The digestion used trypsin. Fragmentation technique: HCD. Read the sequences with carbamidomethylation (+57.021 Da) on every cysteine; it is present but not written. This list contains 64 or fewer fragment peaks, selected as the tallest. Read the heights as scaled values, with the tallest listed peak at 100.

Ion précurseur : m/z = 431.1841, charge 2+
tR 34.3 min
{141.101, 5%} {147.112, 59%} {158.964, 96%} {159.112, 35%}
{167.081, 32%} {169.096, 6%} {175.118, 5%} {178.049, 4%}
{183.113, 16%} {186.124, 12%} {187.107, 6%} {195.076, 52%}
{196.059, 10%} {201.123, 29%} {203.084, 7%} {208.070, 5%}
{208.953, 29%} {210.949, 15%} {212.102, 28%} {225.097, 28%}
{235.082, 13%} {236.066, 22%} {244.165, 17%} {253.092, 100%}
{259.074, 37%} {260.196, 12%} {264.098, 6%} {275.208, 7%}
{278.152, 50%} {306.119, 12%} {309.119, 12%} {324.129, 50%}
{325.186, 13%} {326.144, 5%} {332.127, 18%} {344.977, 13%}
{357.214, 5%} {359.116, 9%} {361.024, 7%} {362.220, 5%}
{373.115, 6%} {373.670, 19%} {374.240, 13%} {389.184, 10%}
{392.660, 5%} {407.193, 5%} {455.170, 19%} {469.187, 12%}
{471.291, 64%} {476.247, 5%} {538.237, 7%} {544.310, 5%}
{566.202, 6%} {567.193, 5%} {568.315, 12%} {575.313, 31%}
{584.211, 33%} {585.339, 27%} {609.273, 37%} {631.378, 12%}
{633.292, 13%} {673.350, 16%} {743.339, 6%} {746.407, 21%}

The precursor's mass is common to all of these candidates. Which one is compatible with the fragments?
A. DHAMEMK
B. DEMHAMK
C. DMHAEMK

Answer: A
For the b and y ions, the match counts are 10 for A, 4 for B and 6 for C.

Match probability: 99%
What each peak is:
y1: 147.11
a2: 225.10
b2-18: 235.08
b2: 253.09
y2: 278.15
b3-18: 306.12
b3: 324.13
int(AME): 332.13
y6^2: 373.67
y3-18: 389.18
y3: 407.19
b4: 455.17
int(HAME): 469.19
y4: 538.24
b5-18: 566.20
b5: 584.21
y5: 609.27